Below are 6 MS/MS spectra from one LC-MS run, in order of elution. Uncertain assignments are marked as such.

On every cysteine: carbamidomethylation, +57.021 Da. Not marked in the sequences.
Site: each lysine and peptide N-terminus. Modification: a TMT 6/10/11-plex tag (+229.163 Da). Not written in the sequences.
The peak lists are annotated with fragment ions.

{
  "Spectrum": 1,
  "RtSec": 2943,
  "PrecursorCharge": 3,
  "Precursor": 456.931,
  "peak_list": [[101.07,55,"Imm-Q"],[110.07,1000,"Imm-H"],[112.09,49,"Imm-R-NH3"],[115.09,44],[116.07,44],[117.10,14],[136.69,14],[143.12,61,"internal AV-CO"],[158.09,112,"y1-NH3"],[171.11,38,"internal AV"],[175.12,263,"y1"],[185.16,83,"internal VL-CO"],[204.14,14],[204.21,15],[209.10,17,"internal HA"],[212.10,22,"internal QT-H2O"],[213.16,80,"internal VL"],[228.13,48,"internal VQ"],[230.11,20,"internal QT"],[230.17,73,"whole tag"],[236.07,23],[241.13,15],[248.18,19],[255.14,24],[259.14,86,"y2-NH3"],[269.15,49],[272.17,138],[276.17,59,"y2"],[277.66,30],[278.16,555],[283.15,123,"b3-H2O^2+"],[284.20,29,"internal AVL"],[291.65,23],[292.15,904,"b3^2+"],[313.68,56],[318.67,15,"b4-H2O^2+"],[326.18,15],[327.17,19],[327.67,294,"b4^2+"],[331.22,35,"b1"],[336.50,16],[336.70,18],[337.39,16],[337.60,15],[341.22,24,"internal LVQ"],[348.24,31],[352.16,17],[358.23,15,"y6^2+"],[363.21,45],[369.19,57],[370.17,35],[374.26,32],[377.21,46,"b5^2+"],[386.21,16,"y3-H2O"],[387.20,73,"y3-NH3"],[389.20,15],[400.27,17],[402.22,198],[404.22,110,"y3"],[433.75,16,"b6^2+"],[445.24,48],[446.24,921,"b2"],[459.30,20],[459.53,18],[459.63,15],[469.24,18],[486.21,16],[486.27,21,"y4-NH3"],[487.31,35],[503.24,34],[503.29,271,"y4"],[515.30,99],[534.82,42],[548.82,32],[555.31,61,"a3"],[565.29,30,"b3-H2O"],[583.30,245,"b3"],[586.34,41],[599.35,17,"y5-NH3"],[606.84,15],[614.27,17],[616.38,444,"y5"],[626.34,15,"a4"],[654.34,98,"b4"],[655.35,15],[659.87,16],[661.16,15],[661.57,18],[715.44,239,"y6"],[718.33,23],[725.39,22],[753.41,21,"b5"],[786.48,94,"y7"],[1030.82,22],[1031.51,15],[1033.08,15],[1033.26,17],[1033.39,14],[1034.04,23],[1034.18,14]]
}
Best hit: TDHAVLVQTR - 99%

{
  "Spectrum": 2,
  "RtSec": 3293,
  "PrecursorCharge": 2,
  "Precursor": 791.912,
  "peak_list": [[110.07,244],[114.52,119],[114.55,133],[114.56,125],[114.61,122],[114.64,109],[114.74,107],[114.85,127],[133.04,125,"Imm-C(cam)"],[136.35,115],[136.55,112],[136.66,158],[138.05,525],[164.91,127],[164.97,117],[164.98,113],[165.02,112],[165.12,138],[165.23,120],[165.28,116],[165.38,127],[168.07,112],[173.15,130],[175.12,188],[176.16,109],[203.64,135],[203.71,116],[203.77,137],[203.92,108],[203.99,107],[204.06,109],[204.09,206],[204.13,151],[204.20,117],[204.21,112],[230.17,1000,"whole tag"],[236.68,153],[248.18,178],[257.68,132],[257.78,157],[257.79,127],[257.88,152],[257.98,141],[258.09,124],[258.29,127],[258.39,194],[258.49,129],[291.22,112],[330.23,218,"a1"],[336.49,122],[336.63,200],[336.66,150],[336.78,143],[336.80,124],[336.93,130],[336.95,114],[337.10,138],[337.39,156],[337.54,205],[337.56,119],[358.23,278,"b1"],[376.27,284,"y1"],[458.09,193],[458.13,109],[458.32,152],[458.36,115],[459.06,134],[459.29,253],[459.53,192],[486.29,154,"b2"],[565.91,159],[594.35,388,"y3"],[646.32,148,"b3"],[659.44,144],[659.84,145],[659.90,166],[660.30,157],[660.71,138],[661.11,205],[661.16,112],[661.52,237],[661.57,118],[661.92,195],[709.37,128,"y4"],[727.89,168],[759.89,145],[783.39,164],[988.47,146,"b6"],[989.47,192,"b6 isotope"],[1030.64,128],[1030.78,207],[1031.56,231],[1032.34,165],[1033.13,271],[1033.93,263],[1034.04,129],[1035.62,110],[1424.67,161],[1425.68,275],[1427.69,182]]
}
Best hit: QQCVQDSMK selected as M+1 - 75%; other - 25%

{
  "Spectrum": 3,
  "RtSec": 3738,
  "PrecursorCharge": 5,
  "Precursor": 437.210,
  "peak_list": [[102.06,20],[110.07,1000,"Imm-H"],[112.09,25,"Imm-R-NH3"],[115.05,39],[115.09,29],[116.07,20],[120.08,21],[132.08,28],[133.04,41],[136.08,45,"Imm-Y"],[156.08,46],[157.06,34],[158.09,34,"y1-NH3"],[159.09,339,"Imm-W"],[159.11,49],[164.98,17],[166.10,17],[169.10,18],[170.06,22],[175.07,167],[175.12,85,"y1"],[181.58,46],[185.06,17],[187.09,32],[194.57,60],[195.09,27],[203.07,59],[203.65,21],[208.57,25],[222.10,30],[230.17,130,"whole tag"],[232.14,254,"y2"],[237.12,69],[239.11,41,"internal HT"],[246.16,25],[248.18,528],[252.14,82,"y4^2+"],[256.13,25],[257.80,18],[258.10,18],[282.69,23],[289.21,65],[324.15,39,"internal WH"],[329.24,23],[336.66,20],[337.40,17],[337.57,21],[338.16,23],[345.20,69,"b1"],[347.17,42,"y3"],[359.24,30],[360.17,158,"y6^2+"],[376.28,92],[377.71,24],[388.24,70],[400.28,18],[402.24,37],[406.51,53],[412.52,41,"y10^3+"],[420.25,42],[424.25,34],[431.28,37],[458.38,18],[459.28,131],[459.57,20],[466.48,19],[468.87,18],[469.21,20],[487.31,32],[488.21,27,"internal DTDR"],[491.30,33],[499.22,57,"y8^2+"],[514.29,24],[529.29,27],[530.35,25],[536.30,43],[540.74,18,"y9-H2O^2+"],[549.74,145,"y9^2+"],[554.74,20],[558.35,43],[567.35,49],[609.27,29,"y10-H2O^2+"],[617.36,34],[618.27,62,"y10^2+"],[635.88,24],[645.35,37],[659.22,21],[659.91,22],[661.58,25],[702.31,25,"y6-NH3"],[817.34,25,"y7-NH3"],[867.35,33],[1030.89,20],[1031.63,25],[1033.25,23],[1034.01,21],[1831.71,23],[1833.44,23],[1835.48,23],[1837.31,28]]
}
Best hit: DSVSAAWHTYDTDRDGR selected as M+1 - 99%

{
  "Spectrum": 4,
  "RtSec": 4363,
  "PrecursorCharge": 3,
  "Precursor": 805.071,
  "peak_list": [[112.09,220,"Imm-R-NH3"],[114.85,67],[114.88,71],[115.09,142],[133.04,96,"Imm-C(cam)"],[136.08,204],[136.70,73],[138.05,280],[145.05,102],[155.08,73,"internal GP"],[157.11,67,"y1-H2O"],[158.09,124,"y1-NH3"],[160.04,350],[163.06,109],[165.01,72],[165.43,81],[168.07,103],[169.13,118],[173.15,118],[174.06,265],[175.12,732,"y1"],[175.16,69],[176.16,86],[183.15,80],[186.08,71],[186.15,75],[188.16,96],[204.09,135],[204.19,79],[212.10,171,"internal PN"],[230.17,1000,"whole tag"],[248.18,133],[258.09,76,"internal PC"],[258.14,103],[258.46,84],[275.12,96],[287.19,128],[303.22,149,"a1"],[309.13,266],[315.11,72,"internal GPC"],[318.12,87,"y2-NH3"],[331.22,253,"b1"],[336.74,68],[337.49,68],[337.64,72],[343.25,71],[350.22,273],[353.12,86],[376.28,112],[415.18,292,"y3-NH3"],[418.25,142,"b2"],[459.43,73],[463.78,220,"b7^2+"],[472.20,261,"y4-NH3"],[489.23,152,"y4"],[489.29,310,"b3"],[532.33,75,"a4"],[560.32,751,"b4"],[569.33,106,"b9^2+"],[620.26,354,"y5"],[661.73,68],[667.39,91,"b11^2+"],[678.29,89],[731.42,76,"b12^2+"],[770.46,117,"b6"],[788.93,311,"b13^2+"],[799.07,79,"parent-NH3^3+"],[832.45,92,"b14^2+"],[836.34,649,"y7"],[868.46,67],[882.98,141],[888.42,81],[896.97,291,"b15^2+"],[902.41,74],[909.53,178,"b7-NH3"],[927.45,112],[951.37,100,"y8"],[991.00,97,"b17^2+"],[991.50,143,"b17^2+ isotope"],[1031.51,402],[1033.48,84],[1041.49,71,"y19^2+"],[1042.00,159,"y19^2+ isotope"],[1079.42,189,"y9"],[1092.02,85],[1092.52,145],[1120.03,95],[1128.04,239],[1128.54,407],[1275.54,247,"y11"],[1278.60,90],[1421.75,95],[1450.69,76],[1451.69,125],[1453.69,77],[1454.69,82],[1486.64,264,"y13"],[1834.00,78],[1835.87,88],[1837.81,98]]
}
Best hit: TSAAPIRPNPVQDSEMGPCR selected as M+1 - 99%

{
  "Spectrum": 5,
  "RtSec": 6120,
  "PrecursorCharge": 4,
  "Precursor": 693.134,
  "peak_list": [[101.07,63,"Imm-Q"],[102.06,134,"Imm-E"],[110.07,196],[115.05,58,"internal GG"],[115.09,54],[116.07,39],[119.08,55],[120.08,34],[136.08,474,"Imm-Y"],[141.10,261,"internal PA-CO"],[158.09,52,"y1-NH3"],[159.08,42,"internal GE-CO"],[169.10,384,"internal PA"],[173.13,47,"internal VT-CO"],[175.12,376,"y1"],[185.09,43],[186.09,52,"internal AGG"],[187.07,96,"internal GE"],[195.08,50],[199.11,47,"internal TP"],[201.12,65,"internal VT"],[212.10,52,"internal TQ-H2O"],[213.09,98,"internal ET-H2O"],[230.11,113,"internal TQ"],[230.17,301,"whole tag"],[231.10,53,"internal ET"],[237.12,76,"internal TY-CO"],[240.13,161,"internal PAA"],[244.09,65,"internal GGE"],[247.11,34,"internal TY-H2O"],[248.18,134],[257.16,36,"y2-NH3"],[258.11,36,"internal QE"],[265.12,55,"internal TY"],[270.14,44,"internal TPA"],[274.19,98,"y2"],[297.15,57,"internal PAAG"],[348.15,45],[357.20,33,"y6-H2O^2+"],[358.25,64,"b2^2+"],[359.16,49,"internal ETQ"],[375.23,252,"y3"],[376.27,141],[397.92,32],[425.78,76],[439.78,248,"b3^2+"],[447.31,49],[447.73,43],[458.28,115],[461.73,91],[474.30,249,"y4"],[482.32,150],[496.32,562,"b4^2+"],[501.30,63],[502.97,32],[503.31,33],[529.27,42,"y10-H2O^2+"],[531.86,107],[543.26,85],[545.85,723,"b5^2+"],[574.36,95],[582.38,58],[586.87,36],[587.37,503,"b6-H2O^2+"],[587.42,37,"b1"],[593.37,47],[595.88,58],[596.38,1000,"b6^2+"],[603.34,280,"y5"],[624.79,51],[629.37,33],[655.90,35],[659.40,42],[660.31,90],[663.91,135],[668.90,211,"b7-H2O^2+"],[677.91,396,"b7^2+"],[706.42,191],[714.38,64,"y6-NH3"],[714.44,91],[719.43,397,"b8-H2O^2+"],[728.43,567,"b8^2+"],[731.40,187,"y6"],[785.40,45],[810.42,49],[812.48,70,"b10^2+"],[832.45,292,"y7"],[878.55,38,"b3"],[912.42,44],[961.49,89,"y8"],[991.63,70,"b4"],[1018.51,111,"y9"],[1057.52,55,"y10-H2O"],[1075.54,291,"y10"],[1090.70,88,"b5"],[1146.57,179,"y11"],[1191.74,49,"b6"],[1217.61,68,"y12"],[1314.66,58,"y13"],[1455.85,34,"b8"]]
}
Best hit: KQYLVTYTPAAGGETQEVTVR - 99%

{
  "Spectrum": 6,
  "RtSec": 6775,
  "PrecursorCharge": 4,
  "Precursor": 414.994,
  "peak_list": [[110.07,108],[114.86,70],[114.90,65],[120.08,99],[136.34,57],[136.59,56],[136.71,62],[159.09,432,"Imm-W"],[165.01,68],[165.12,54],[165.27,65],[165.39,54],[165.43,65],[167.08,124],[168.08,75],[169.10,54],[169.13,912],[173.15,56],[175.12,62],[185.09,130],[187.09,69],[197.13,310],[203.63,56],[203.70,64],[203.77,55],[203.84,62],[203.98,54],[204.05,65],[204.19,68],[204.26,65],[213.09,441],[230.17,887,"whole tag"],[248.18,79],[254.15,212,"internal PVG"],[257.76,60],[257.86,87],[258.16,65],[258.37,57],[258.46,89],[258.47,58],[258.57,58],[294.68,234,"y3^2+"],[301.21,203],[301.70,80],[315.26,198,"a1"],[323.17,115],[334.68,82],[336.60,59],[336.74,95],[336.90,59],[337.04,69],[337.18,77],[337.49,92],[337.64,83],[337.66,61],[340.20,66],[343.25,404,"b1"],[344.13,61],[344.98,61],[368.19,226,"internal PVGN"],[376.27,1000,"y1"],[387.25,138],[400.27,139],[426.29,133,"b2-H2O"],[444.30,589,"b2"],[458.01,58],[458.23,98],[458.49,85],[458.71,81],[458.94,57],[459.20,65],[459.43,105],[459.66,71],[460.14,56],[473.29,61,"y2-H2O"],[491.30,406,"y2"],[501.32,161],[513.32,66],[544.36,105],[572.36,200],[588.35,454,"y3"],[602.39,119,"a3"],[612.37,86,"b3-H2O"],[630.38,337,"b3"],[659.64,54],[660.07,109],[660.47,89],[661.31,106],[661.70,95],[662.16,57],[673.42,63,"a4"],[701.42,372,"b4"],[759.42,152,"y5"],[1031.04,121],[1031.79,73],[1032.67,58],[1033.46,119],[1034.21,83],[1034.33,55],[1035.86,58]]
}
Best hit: ITWAPVGNPDK selected as M+1 - 99%

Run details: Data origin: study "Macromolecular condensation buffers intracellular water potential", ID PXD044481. organism=Mus musculus. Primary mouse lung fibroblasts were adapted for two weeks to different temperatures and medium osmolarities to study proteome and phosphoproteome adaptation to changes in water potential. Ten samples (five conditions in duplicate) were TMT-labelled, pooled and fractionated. Recorded for this sample: material: primary lung fibroblasts; tmt channels: control, hypoosmotic, hyperosmotic, low temperature, high temperature (duplicates) mixed in one run. Cleaved with trypsin. The mass spectrometer used was Q Exactive, with HCD as the fragmentation method.